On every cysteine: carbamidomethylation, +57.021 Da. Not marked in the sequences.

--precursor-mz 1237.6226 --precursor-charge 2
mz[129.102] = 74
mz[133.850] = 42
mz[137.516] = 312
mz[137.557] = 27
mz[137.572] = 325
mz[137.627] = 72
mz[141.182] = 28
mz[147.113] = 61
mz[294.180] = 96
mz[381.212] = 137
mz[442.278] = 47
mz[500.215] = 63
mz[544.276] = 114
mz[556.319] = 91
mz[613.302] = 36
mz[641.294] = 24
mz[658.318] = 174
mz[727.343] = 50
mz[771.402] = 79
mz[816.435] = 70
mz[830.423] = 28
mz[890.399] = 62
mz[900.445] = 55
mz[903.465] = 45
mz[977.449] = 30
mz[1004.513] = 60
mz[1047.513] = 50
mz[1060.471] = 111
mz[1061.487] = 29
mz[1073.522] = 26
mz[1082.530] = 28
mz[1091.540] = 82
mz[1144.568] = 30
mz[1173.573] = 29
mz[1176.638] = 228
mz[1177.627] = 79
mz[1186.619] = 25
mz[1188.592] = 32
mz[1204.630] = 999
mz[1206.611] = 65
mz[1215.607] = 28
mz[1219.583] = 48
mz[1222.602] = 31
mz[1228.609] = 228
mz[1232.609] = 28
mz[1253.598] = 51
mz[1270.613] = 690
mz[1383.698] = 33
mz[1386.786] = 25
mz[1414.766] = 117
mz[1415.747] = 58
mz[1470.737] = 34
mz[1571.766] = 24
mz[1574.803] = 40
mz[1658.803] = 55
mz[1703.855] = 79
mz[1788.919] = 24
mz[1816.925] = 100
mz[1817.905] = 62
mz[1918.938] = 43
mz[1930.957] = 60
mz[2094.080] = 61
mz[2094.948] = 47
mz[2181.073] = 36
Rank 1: VSVRNPYSTSIPICEINYSFK (confident)
PTMs: only the fixed ones
Molecular formula: C111H172N28O34S
Mass error: -0.2 ppm
Share of listed intensity explained: 74%
Backbone bonds with an ion: 17 of 20
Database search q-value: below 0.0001
Precursor neutral mass: 2473.231 Da
Stretches of unproven order: V1-S2, V3-R4, P6-Y7
Identified fragments: y1 +K at 147.113; y2 +F at 294.180; y3 +S at 381.212; y4 +Y at 544.276; y5 +N at 658.318; y6 +I at 771.402; y7 +E at 900.445; y8 +C at 1060.471; y9 +I at 1173.573; y10 +P at 1270.613; y11 +I at 1383.698; y12 +S at 1470.737; y13 +T at 1571.766; y14 +S at 1658.803; y16 +PY at 1918.938; y19++ +VRN at 1144.568; b4 at 442.278; b5 +N at 556.319; b7 +PY at 816.435; b8 +S at 903.465; b9 +T at 1004.513; b10 +S at 1091.540; b11 +I at 1204.630; b13 +PI at 1414.766; b14 +C at 1574.803; b15 +E at 1703.855; b16 +I at 1816.925; b17 +N at 1930.957; b18++ +Y at 1047.513; b19 +S at 2181.073; y1-H2O at 129.102; y5-NH3 at 641.294; y10-NH3 at 1253.598; b11-H2O at 1186.619; b19-NH3++ at 1082.530; a11 at 1176.638; a16 at 1788.919; p-H2O++ at 1228.609; PICE internal at 500.215; PICEI internal at 613.302; PICEIN internal at 727.343

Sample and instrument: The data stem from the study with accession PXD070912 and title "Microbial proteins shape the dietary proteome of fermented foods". Sample conditions: material: tempeh; extract: SDS lysate, S-Trap tryptic peptides. Enzyme: trypsin. The instrument was Orbitrap Exploris 480, and the fragmentation method was HCD.